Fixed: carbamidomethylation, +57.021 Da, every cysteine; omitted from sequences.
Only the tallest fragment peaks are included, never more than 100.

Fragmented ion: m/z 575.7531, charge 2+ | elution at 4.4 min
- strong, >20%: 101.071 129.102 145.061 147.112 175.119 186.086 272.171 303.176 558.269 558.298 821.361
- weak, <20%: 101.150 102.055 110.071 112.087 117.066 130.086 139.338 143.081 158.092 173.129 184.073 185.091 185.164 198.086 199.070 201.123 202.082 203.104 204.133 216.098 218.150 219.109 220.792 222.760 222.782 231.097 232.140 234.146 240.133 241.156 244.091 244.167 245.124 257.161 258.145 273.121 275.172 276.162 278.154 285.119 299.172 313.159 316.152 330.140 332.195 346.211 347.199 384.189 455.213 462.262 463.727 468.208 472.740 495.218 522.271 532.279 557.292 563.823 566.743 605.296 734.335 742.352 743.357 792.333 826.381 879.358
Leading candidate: SGGQSEEEATR
Conf.: confident, 99%
Intensity explained: 30%
Bond coverage: 8 of 10
Precursor neutral mass: 1149.492 Da
Ion assignments: y(1) 175.12, y(2) 276.16, y(3) 347.20, y(5) 605.30, y(6) 734.34, y(7) 821.36, b(2) 145.06, b(3) 202.08, b(4) 330.14, y(1)-NH3 158.09, y(9)-NH3++ 495.22, b(3)-H2O 184.07, a(2) 117.07, parent-H2O++ 566.74, int. GQS 273.12, imm Q 101.07, imm E 102.06, imm R-NH3 112.09

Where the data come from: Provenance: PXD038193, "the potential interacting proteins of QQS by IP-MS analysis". Sample source (organism): Arabidopsis thaliana. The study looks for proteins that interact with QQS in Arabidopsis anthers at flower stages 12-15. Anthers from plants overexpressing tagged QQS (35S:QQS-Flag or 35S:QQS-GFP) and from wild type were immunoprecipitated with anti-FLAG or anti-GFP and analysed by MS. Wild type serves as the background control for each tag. Conditions of this sample: material: anthers; time: flower stage 12-15; genotype: wild type; extract: anti-FLAG immunoprecipitation. Proteolysis was carried out with trypsin. Fragmentation by HCD; spectra measured on LTQ.